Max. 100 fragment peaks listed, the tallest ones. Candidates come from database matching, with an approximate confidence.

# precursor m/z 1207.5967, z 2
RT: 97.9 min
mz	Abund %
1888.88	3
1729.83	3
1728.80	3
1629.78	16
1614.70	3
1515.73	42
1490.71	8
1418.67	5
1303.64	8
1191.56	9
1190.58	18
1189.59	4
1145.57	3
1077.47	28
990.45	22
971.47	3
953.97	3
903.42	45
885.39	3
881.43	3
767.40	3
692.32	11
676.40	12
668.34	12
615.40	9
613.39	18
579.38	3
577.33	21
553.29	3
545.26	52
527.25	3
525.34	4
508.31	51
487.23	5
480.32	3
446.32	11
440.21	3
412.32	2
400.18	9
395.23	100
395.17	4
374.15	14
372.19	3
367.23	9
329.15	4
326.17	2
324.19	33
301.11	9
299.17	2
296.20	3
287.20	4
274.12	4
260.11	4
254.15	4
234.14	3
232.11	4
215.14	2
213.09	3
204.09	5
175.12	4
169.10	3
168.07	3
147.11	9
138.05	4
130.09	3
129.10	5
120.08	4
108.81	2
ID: Q[Deamidated]VLALC[Carbamidomethyl]VNPDLLSSPNFPDDAK
Match confidence: 90%
Lower-ranked matches: QVLALC[Carbamidomethyl]VNPDLLSSPNFPDDAK with an M+1 precursor (confidence 5%)
A deamidated peptide is hard to tell from a heavier isotope of the unmodified one.
Error: -1.9 ppm; Matched intensity: 71%; Protein: Alanine aminotransferase 1 (GPT, P24298); Protein positions: 84-105; Measured neutral mass: 2413.179 Da; Stretches of unproven order: Q1-L5, C6-V7, P15-N16, P18-A21
Fragment assignments for the first candidate:
- b4-H2O, 395.23
- y5, 545.26
- b5-H2O, 508.31
- y8, 903.42
- y14, 1515.73
- b3-H2O, 324.19
- y10, 1077.47
- y9, 990.45
- y11, 1190.58
- y15, 1629.78
- int. C[Carbamidomethyl]VN, 374.15
- b6-H2O, 668.34
- y6, 692.32
- y1, 147.11
- y12, 1303.64
- y1-H2O, 129.10
- y13, 1418.67
- int. C[Carbamidomethyl]V, 260.11
- int. C[Carbamidomethyl]V-CO, 232.11
- int. LC[Carbamidomethyl], 274.12
- F immonium, 120.08
- y1-NH3, 130.09
- b7-H2O, 767.40
- int. PD, 213.09
- y8-H2O, 885.39
- y5-H2O, 527.25
- y17, 1888.88
- int. NPDL, 440.21
- int. PDL, 326.17

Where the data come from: Organism of origin: Homo sapiens. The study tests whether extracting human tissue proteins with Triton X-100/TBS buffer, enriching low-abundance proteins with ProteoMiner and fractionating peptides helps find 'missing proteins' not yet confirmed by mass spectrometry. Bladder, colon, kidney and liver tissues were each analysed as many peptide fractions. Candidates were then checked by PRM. Sample details: material: liver tissue; method: LC-MS/MS, Q Exactive HF. Digestion was done with trypsin. The technique used to fragment the peptides was HCD.